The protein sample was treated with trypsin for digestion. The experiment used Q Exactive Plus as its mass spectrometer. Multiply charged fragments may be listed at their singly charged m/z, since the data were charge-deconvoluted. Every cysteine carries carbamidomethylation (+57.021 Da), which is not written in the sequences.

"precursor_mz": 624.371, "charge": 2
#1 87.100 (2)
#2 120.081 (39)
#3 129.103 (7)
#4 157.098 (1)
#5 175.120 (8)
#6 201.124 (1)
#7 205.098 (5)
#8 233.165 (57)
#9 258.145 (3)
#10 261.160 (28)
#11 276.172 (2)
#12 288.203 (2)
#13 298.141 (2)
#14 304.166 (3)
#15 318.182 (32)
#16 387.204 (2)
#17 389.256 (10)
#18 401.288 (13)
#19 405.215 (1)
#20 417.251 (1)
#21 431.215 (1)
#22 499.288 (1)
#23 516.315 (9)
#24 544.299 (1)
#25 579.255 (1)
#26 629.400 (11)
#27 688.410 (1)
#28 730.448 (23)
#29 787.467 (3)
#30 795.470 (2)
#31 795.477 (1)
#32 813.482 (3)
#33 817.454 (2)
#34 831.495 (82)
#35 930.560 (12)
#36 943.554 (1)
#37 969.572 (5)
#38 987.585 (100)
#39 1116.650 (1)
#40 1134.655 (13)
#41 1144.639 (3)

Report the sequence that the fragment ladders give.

With a charge of 2+, the precursor at m/z 624.371 amounts to 1246.727 Da as a neutral molecule.

y series, read from the C-terminus, starting from water plus a proton (19.018):
y1 175.120: +156.102 = R
y2 288.203: +113.083 = L/I
y3 401.288: +113.085 = L/I
y4 516.315: +115.027 = D
y5 629.400: +113.085 = L/I
y6 730.448: +101.048 = T
y7 831.495: +101.047 = T
y8 930.560: +99.065 = V
y9 987.585: +57.025 = G
y10 1134.655: +147.070 = F
Difference between MH+ and the last y ion: 113.08 = L/I

b series, N-terminal end first, starting from the mass of a proton (1.007):
b2 261.160: +260.153 = a gap that could be F + L/I
b3 318.182: +57.022 = G
b4 417.251: +99.069 = V

We match the spectrum to LFGVTTLDIIR, calculated mass 1246.729 Da. Caveat: nothing in these steps tells L from I.

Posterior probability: 99%
Annotation: {"immonium F": 120.081, "internal GV-CO": 129.103, "internal GV": 157.098, "y1": 175.120, "internal VT": 201.124, "internal FG": 205.098, "a2": 233.165, "internal GVT": 258.145, "b2": 261.160, "y2": 288.203, "internal FGV": 304.166, "b3": 318.182, "a4": 389.256, "y3": 401.288, "internal FGVT": 405.215, "b4": 417.251, "internal TTLD": 431.215, "y4-NH3": 499.288, "y4": 516.315, "y5": 629.400, "y6": 730.448, "y7-H2O": 813.482, "y7": 831.495, "y8": 930.560, "y9-H2O": 969.572, "y9": 987.585, "y10-H2O": 1116.650, "y10": 1134.655}